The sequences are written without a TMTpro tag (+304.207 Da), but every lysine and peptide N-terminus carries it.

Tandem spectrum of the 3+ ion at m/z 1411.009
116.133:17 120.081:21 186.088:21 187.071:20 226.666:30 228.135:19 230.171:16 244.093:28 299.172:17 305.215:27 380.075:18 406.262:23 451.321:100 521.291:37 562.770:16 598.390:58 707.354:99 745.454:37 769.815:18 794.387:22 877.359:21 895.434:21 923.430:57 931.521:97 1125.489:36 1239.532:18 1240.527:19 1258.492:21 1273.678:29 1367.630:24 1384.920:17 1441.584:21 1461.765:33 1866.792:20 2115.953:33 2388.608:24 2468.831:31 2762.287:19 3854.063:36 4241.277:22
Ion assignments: 451.321 is y1 +K | 598.390 is y2 +F | 745.454 is y3 +F | 931.521 is y5 +GE | 1273.678 is y8 +DQV | 1461.765 is y10 +ST | 406.262 is b1 +T | 521.291 is b2 +D | 707.354 is b4 +AD | 794.387 is b5 +S | 923.430 is b6 +E | 1125.489 is b8 +SD | 1239.532 is b9 +N | 1441.584 is b11 +SD | 1866.792 is b15-NH3 | 895.434 is a6 | 186.088 is internal-QG | 187.071 is internal-DA | 228.135 is internal-VQ | 244.093 is internal-DQ | 299.172 is internal-QGL | 120.081 is imm F | 305.215 is whole tag | 1240.527 is b9 isotope
Candidate: TDADSESDNSDNNTIFVQGLGEGVSTDQVGEFFK
How sure: 0.90
Modifications: only the fixed ones | Formula: C168[13C]14H278N42[15N]4O69 | Bond coverage: 14 of 33 | Source protein: TATA-binding protein-associated factor 2N (TAF15, Q92804) | Protein positions: 222-255 | Species: Homo sapiens | Order not fixed by the main ion series: A3-D4, S7-D8, S10-D11, N12-V24, S25-T26, D27-V29, G30-E31

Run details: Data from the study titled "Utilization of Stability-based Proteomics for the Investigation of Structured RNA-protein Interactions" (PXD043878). Organism: Homo sapiens. Sample conditions: strain: LNCaP; material: nuclear lysate. Protein cleavage by trypsin. Setup: Orbitrap Exploris 480, HCD.